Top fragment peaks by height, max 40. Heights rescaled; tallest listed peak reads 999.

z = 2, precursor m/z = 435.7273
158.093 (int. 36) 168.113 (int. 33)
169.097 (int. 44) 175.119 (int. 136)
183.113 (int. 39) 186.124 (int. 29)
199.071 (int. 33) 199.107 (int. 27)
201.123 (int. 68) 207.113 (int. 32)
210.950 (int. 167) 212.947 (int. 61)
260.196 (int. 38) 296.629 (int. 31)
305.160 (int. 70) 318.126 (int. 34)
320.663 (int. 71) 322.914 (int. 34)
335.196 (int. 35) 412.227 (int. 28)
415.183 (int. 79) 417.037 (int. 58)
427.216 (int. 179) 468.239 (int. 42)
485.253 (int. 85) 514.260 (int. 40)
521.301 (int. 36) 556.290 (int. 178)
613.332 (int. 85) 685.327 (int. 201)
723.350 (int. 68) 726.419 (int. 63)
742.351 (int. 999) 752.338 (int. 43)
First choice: KGEAYFR [99%]
Modifications: none
Molecular formula: C40H59N11O11
Theoretical neutral mass: 869.4396 Da
Precursor mass error: +0.6 ppm
Intensity explained: 62%
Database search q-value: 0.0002
From protein: Shikimate kinase (aroK, O67925)
Protein positions: 50-56
Taxon: Aquifex aeolicus
Measured neutral mass: 869.440 Da
Residues whose order the peaks leave open: Y5-F6
Annotation: y1-NH3 = 158.09; b2-H2O = 168.11; b2-NH3 = 169.10; y1 = 175.12; b2 = 186.12; y2-NH3 = 305.16; prec-NH3 2+ = 427.22; y3 = 485.25; y4 = 556.29; y5 = 685.33; y6 = 742.35

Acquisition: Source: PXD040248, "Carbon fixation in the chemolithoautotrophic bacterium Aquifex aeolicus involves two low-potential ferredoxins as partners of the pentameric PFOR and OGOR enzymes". Sample organism: Aquifex aeolicus. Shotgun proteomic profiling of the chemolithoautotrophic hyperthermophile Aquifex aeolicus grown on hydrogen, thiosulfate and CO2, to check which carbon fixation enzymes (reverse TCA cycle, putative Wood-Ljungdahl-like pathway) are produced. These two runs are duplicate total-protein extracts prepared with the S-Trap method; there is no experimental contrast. Sample details: strain: VF5; material: cells; medium: SME mineral medium with H2/CO2 and thiosulfate; time: late exponential phase; extract: soluble fraction. The peptides result from digestion with trypsin. Instrument: Q Exactive; fragmentation: HCD.